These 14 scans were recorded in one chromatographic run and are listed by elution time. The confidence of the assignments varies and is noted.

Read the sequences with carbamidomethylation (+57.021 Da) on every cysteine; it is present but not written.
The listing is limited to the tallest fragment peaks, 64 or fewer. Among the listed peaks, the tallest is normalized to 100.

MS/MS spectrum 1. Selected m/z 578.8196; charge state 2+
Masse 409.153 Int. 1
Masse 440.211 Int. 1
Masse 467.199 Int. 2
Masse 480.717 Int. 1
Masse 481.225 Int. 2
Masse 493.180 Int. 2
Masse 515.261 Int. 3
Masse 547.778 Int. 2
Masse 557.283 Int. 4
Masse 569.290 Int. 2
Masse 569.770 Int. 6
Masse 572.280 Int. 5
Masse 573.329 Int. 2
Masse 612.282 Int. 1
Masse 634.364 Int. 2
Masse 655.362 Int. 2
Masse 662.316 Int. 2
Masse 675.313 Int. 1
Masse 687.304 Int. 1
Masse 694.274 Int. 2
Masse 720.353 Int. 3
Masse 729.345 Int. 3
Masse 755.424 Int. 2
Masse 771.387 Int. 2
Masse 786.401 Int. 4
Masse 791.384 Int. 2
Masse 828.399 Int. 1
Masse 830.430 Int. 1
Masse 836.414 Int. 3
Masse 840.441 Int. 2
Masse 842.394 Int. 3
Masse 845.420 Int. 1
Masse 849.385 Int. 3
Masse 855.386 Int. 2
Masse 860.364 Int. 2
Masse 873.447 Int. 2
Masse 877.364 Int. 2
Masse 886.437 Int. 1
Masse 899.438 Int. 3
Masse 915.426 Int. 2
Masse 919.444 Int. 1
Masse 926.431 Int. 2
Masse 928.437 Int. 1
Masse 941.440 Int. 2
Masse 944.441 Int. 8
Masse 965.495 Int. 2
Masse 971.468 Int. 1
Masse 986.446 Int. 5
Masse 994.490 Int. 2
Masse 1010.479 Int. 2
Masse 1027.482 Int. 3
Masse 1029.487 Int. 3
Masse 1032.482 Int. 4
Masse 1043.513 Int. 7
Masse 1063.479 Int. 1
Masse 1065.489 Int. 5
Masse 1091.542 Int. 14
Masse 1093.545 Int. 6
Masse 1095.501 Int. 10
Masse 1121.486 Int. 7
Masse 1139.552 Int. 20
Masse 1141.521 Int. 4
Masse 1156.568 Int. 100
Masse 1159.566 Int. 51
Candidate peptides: no peptide assigned

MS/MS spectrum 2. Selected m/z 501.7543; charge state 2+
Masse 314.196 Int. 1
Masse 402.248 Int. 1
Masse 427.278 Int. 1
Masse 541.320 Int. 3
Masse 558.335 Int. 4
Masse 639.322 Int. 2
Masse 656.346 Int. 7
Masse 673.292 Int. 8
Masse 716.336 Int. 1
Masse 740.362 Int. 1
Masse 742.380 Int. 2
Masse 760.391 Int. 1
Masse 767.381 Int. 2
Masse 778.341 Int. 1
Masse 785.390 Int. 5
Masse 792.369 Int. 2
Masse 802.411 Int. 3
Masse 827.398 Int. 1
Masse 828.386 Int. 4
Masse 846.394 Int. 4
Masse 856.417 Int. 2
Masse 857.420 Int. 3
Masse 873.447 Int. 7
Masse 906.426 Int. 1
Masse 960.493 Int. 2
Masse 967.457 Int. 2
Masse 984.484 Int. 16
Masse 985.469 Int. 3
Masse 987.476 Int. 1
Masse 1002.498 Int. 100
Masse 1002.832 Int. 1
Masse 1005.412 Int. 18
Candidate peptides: unidentified

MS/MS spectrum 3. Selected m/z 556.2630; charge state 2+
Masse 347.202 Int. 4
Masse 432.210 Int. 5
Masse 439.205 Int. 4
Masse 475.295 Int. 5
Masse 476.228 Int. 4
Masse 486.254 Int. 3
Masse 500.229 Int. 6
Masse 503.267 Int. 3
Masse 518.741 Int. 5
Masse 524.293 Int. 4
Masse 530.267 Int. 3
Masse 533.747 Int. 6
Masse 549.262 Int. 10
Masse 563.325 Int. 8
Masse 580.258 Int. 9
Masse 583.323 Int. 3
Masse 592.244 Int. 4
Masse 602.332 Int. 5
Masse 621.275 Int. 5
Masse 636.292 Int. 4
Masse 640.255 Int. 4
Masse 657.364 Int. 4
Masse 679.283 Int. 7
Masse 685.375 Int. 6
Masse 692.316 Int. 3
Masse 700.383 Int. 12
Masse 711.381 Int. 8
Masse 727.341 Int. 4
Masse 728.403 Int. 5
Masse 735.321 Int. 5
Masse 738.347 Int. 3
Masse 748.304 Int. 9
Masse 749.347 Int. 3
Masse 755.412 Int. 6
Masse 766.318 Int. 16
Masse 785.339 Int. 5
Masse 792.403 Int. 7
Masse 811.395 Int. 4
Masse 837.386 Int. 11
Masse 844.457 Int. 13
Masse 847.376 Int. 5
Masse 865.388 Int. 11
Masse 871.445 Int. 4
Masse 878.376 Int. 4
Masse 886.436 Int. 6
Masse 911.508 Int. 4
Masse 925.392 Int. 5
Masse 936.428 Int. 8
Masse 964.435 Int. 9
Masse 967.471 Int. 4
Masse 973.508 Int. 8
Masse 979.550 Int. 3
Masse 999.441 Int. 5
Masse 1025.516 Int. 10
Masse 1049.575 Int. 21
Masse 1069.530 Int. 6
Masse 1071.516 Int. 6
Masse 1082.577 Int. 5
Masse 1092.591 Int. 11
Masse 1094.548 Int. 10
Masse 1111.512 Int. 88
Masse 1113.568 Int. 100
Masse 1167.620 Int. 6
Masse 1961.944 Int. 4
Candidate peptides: not identified

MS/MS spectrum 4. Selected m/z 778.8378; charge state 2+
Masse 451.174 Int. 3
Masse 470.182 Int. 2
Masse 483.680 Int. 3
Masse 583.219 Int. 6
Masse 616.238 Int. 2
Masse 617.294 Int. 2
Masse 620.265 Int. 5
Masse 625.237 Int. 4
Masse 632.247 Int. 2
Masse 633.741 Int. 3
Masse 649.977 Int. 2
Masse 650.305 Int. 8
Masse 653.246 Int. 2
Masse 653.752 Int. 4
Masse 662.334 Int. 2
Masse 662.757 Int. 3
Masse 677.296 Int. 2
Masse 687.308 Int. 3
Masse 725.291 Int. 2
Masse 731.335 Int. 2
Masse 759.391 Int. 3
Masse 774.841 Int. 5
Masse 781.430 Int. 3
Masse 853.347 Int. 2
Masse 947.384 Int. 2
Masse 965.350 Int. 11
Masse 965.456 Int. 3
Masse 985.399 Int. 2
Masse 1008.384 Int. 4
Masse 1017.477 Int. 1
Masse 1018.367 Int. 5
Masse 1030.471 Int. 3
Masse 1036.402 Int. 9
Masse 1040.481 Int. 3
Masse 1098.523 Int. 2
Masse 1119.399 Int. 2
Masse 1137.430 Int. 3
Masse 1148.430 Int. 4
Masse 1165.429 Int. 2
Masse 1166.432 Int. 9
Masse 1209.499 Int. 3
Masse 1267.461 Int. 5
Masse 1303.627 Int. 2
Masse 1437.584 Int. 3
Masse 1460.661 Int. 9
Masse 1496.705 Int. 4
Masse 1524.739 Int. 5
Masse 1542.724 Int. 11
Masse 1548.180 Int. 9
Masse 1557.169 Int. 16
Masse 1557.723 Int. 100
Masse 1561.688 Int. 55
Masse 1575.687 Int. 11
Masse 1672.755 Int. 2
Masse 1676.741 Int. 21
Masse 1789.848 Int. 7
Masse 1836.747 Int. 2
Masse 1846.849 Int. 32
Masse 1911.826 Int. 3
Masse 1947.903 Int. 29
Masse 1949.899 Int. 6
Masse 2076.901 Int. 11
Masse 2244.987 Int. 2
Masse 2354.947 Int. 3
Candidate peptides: not identified

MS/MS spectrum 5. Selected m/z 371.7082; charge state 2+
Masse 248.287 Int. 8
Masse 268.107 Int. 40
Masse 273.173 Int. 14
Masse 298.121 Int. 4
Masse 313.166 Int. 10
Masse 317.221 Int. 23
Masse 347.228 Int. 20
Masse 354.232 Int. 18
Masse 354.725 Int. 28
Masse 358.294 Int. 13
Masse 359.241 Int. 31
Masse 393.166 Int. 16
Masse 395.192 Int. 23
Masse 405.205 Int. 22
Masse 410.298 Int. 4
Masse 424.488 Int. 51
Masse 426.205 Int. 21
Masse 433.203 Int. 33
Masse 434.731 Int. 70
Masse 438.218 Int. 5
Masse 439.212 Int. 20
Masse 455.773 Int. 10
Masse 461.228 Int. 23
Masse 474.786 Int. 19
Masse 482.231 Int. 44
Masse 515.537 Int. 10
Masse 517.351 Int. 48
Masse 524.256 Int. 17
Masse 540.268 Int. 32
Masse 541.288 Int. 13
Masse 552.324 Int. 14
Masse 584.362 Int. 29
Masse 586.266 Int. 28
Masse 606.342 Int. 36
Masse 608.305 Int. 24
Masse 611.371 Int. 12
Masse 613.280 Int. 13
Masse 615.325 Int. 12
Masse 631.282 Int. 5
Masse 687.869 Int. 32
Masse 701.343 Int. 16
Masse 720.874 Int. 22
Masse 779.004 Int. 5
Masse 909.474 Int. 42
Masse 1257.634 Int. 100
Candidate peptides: unknown

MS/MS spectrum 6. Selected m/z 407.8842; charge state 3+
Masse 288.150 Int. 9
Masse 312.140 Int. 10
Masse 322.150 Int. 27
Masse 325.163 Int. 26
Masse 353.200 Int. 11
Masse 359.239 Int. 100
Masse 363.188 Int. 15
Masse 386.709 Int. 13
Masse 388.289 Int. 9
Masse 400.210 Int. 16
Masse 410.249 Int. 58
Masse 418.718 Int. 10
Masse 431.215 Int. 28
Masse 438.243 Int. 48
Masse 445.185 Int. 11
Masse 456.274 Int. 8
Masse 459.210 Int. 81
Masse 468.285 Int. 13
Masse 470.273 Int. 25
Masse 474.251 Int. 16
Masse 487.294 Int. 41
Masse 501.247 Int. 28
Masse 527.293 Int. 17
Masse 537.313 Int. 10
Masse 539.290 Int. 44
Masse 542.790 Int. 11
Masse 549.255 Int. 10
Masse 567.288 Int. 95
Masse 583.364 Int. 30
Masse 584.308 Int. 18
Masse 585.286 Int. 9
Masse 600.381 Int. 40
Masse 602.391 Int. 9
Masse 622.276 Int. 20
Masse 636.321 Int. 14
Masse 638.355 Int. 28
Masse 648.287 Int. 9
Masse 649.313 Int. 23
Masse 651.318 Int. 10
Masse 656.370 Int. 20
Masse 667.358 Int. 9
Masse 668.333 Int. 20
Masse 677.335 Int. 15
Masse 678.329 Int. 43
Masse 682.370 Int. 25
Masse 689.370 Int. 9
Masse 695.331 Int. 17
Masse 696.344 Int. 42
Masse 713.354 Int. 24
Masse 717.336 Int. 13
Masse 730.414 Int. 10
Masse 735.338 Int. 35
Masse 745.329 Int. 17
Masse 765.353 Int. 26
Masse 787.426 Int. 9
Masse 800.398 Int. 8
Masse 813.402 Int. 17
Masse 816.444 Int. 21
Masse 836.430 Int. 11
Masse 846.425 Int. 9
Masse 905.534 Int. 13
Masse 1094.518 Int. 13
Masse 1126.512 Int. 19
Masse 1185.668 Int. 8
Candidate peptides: not identified

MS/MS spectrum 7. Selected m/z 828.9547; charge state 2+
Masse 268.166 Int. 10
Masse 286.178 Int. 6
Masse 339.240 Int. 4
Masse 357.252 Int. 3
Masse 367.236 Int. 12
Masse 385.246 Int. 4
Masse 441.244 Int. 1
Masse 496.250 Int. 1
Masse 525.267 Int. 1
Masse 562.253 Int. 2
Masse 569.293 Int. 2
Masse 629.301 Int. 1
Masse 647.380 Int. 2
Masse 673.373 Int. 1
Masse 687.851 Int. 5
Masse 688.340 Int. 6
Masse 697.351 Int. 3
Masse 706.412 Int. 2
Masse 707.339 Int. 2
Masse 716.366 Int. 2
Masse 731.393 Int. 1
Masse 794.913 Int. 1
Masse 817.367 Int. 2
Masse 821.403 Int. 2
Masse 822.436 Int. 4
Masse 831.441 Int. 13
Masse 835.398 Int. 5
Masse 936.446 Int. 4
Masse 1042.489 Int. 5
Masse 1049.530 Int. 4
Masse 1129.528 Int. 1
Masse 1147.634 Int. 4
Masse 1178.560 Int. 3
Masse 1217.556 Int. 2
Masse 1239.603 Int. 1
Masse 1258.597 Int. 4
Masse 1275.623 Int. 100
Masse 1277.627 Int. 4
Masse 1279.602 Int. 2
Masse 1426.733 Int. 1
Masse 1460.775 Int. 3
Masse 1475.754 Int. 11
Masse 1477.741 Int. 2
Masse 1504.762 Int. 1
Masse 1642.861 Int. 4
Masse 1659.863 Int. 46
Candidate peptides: unidentified

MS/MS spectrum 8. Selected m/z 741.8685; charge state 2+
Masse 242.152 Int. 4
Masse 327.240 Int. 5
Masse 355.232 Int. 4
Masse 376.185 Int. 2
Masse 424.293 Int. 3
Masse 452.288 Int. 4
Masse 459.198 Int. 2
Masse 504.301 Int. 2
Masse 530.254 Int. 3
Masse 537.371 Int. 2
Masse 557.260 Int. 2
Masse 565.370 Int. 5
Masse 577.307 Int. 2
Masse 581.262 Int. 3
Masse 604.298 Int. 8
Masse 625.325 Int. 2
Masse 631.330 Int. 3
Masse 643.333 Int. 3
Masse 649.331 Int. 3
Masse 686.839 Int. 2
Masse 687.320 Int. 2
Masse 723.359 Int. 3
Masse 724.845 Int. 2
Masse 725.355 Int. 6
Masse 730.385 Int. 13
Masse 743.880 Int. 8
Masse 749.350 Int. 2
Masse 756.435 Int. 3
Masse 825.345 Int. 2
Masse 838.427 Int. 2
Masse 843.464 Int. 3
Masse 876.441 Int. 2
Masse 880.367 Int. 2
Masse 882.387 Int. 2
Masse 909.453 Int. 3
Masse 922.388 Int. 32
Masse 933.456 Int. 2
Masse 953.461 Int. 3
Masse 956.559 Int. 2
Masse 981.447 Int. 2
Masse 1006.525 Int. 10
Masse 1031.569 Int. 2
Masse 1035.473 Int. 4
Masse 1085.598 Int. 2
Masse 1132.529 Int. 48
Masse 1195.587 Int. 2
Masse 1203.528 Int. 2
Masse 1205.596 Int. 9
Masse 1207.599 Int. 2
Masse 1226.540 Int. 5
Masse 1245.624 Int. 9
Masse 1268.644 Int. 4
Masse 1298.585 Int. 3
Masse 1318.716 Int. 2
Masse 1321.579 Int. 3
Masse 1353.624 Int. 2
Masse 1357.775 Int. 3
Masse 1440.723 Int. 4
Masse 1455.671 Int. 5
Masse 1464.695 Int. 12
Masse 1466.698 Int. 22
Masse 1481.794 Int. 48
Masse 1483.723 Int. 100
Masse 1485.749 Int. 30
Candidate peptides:
- GAFSNPETLDLYR: 30%
Peak identities:
b_5-H2O 459.198
y_10 2+ 604.298
y_7 909.453
y_8 1006.525
y_10 1207.599

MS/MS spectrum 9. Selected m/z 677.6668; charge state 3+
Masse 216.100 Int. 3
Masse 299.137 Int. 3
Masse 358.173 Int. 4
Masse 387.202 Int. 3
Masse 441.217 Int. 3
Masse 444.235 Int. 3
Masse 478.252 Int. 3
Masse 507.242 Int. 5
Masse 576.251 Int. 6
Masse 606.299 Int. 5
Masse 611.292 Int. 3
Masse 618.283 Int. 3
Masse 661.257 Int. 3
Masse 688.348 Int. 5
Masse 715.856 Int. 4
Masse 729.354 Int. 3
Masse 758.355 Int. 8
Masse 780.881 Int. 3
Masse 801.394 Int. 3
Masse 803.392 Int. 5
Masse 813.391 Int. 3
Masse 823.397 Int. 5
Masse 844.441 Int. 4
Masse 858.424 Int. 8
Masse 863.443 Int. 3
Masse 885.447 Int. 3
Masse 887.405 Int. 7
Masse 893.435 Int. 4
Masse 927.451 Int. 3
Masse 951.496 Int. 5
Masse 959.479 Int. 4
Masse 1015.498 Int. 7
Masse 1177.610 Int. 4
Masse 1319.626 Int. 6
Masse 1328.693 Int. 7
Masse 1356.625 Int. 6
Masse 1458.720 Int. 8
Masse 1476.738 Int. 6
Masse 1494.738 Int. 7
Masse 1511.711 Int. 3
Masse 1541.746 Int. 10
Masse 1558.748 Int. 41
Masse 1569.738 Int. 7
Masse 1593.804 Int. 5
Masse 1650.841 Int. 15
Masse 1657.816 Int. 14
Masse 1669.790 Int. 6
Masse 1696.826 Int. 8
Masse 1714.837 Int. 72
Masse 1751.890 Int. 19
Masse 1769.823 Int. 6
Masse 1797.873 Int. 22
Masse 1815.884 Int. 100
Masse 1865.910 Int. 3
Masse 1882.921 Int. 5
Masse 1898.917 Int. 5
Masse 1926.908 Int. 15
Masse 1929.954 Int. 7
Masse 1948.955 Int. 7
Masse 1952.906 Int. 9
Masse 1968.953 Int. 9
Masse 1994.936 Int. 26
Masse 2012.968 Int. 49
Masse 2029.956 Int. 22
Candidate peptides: not identified

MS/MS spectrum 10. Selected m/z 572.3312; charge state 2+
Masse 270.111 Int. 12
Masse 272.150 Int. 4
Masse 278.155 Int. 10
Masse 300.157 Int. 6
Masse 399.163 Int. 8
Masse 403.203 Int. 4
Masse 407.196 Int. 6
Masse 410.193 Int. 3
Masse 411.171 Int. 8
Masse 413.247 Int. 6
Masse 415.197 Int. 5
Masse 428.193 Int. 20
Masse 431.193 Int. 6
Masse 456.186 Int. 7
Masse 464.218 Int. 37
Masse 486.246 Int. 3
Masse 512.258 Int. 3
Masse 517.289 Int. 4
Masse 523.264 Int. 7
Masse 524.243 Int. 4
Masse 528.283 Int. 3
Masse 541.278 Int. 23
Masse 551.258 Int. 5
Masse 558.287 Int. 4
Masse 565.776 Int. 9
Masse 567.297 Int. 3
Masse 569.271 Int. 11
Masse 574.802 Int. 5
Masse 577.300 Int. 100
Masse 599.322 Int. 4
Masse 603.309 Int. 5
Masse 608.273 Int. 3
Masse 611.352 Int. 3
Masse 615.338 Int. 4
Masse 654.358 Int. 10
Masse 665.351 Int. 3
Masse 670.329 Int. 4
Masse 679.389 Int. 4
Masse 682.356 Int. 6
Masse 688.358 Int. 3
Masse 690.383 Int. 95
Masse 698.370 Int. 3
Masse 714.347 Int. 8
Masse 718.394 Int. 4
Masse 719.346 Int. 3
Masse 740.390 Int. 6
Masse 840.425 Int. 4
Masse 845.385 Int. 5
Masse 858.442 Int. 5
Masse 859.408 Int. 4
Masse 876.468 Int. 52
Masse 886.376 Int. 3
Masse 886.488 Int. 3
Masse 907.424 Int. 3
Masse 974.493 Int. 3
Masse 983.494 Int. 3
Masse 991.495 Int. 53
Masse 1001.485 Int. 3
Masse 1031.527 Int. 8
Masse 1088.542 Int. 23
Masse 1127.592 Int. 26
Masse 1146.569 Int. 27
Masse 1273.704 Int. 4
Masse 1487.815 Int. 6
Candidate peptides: unknown
Seems to contain ions of: GPDWILGEMK (2+), giving b_3 270.111, y_2 278.155, y_3 407.196, b_4 456.186, y_4 464.218, b_5 569.271, y_5 577.300, b_6 682.356, y_6 690.383, y_7 876.468, y_8 991.495, y_9 1088.542

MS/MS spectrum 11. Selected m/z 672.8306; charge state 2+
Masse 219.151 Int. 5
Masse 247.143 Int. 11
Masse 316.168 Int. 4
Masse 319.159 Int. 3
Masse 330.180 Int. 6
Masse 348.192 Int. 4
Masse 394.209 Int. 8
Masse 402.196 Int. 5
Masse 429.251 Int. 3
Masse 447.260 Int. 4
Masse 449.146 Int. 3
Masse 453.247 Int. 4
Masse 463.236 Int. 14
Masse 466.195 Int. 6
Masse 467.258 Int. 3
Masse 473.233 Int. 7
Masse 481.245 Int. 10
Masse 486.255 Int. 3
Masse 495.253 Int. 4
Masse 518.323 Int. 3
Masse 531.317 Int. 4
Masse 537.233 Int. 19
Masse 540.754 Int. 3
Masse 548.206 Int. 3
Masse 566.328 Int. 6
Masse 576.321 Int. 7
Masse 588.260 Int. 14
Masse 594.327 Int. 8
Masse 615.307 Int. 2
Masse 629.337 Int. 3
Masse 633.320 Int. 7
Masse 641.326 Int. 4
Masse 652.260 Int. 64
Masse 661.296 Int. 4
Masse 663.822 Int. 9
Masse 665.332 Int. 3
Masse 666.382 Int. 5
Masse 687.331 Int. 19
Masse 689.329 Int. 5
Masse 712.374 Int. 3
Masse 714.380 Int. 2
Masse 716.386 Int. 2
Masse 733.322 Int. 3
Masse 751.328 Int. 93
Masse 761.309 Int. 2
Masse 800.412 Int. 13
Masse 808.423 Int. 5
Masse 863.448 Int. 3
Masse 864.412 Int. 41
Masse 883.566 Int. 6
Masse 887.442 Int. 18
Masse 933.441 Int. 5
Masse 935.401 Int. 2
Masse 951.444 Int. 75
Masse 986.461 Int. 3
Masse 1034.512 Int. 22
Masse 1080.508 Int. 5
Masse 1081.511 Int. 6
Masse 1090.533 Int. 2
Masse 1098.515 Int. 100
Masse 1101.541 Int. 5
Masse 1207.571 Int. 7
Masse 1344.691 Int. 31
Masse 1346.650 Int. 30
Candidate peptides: not identified

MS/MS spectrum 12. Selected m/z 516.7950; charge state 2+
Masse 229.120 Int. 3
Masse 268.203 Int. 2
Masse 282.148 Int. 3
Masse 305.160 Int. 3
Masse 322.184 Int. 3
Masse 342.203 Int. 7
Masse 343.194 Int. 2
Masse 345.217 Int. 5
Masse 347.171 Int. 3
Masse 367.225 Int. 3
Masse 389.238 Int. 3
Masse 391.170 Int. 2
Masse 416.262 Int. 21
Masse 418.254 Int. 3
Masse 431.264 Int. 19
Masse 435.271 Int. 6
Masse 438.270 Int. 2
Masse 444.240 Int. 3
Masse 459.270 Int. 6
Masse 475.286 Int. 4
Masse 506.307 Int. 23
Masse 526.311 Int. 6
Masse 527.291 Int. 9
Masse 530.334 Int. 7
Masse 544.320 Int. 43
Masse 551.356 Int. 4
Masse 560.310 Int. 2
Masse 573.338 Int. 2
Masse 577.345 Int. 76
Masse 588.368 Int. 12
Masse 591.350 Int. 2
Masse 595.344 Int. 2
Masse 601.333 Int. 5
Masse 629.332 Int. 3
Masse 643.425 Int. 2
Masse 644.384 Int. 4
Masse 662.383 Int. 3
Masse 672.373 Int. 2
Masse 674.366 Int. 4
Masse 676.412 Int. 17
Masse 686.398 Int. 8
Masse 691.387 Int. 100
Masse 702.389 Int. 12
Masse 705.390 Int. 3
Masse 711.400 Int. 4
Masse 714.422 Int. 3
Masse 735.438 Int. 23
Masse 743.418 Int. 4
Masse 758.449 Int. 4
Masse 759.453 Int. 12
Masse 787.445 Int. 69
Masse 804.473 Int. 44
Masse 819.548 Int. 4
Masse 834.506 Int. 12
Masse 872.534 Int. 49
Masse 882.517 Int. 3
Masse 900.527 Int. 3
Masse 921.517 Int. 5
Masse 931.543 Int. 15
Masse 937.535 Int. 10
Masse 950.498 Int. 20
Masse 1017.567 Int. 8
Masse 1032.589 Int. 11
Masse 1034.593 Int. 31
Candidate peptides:
- DLLFQALGR: 75%
Peak identities:
b_2 229.120
b_3 342.203
int. FQA 347.171
y_4 416.262
y_5-NH3 527.291
y_5 544.320
y_6-NH3 674.366
y_6 691.387
y_7-NH3 787.445
y_7 804.473
y_8-NH3 900.527
parent 1032.589

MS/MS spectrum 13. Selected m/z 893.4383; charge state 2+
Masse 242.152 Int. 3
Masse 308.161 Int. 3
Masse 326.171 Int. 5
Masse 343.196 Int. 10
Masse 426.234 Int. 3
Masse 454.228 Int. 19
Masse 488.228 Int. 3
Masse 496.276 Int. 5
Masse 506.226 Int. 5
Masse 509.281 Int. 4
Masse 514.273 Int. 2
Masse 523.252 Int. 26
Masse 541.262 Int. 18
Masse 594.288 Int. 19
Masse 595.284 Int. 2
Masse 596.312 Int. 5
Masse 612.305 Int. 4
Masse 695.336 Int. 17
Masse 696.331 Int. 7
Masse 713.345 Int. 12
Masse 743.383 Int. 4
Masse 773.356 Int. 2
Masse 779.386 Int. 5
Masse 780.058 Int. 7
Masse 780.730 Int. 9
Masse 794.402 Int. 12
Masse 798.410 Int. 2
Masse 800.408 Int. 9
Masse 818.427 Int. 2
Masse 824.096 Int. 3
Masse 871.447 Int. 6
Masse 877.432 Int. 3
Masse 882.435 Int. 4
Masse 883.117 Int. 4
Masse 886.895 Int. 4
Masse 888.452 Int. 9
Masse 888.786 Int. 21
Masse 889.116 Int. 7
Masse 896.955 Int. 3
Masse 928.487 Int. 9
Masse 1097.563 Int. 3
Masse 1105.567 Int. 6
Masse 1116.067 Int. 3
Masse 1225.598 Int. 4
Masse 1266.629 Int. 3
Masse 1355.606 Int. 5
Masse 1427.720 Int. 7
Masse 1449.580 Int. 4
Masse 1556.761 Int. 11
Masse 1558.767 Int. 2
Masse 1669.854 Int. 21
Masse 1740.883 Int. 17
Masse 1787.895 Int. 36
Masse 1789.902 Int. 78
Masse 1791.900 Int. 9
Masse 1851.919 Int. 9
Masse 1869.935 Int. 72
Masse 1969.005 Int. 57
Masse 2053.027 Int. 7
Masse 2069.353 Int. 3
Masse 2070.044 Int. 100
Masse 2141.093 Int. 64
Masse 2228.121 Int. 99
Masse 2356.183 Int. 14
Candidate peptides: none found

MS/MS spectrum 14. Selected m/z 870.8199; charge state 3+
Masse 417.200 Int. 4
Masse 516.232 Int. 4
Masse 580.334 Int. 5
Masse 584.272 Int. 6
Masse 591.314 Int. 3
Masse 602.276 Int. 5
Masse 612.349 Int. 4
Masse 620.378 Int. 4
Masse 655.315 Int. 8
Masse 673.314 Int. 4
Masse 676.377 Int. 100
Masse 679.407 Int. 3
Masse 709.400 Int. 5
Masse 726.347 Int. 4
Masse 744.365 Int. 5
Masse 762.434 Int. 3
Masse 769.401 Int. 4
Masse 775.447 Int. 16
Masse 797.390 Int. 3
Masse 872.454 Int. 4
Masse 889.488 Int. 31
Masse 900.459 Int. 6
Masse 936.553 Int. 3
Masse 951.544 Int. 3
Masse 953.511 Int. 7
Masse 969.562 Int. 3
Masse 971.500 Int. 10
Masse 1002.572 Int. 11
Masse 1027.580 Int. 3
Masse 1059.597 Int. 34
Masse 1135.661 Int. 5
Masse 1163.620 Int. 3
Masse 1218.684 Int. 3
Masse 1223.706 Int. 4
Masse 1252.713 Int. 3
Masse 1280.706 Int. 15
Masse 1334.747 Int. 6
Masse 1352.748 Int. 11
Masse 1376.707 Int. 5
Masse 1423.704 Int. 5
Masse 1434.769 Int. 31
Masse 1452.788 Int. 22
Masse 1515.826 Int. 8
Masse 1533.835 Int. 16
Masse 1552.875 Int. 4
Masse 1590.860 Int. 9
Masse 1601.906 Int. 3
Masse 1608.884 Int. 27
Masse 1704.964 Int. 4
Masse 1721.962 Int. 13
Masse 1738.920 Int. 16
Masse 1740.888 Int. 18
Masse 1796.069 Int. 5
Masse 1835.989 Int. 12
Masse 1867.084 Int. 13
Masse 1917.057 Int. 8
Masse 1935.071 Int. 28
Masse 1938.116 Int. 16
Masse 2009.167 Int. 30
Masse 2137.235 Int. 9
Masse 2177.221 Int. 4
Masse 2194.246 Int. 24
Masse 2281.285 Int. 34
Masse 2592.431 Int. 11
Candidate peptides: unidentified

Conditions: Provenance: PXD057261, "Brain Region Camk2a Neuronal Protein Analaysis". Sample organism: Mus musculus. Camk2a+ excitatory neurons in mice were labelled in vivo with a cell-type-specific BONCAT tool (mutant PheRS expressed under Camk2a-Cre), brain regions were dissected, and labelled nascent proteins were enriched and analysed by LC-MS. These runs compare cortex from a BONCAT transgenic mouse with a wild-type background control to identify labelled neuronal proteins. Experimental condition: extract: BONCAT-labelled protein enrichment (DBCO beads). Digestion protease: trypsin. Measured on timsTOF Pro.